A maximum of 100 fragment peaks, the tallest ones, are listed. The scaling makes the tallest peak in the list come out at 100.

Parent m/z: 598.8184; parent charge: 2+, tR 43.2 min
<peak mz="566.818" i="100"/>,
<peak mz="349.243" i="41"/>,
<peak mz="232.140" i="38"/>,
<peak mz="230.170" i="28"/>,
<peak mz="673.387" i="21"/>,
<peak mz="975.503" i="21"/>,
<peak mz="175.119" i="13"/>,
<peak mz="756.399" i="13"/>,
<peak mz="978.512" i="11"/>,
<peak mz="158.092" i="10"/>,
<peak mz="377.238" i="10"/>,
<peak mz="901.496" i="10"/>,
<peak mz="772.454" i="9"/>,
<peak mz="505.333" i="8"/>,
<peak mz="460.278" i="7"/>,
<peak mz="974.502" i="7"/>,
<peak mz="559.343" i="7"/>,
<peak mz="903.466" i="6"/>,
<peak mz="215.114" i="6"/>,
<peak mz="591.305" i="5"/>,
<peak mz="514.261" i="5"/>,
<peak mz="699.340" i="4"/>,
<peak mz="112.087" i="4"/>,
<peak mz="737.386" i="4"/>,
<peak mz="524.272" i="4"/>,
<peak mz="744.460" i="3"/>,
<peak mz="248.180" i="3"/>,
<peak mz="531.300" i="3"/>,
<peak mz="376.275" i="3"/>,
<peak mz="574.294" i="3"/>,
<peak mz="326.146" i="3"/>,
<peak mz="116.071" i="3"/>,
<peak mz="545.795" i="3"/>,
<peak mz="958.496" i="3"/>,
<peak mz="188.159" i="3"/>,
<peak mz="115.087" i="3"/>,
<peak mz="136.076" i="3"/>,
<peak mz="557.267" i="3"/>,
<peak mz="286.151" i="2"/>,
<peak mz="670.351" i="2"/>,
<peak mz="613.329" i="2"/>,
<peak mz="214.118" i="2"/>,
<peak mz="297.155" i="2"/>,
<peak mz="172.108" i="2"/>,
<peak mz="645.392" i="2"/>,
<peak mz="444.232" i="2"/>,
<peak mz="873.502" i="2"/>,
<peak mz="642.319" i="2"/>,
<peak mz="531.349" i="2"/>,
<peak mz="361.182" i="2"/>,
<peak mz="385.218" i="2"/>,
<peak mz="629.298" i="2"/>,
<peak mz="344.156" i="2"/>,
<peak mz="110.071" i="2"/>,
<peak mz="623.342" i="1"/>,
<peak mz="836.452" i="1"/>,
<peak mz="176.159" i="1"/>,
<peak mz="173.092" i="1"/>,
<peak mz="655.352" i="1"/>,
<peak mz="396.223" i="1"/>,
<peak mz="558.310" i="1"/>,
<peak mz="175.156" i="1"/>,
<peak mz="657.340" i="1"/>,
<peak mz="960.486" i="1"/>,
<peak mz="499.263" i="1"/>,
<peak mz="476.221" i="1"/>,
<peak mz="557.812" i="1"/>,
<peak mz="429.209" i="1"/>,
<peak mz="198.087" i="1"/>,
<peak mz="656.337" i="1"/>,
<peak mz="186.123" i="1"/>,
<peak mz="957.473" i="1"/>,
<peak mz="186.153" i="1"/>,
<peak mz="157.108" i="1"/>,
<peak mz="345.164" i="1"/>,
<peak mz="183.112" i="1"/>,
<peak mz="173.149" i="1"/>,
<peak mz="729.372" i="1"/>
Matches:
#1 (+229.16)-FM(+15.99)VNVEGR (prob. 99%)
Elemental formula: C49[13C]4H86N13[15N]O15S | Share of listed intensity explained: 69% | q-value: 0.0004 | Precursor neutral mass: 1195.622 Da | Residues the ladder does not order: none
Ions assigned:
precursor-CH4SO++: 566.818
a1: 349.243
y2: 232.140
tag ion: 230.170
b4-CH4SO: 673.387
y1: 175.119
y7-CH4SO: 756.399
y1-NH3: 158.092
b1: 377.238
b6-CH4SO: 901.496
b5-CH4SO: 772.454
b2-CH4SO: 460.278
b3-CH4SO: 559.343
y2-NH3: 215.114
imm R-NH3: 112.087
b4: 737.386
b2: 524.272
y5: 574.294
y5-NH3: 557.267
y3: 361.182
y3-NH3: 344.156
b3: 623.342
b5: 836.452
y6-H2O: 655.352
y6-NH3: 656.337
y1-H2O: 157.108

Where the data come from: Protein digestion was performed with trypsin.